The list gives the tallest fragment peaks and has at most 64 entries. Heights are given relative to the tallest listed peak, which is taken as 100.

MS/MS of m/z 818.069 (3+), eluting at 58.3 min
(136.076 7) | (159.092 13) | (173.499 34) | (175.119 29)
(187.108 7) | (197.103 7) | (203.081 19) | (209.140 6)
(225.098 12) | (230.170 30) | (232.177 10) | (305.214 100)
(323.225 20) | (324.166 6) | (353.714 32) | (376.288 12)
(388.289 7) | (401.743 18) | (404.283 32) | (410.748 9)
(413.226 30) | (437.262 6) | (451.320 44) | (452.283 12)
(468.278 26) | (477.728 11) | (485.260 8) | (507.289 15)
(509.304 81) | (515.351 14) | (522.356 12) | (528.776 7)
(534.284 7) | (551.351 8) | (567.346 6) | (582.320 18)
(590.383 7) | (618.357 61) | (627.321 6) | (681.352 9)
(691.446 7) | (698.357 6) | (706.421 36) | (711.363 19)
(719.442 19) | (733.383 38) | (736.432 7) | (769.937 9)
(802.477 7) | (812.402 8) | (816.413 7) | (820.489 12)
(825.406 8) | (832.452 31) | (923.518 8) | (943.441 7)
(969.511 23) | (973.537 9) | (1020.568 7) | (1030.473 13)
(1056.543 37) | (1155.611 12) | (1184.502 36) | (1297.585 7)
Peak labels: y1+ +R = 175.119, y6+ = 618.357, y7+ +D = 733.383, y8+ +V = 832.452, y9+ +H = 969.511, y9++ = 485.260, y10+ +S = 1056.543, y10++ = 528.776, y11+ +V = 1155.611, b1+ +[TMTpro]-Y = 468.278, b2+ +N = 582.320, b3+ +E = 711.363, b4+ +N = 825.406, b7+ +EDD = 1184.502, b8+ +L = 1297.585, b16-H2O++ = 1030.473, int VSH = 324.166, Imm-Y = 136.076, tag ion = 305.214
Peptide: [TMTpro]-YNENEDDLVSHVDGSVISR (99%)
Mods: a TMTpro tag on the N-terminus; Elemental formula: C97[13C]7H163N27[15N]2O39; Bonds covered: 12 of 18; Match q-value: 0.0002; Protein match: Nectin-3 (Nectin3, A6IQW8); Precursor neutral mass: 2451.185 Da

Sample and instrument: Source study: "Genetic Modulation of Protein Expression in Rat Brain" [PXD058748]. The sample is from Rattus norvegicus. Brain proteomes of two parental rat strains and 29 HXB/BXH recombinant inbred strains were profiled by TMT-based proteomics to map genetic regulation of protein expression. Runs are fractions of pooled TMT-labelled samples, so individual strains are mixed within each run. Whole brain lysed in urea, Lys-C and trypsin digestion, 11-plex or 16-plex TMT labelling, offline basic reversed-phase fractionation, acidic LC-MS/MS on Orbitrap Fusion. Experimental condition: material: whole brain. The protease here was trypsin. Mass spectrometer Orbitrap Fusion, fragmentation HCD.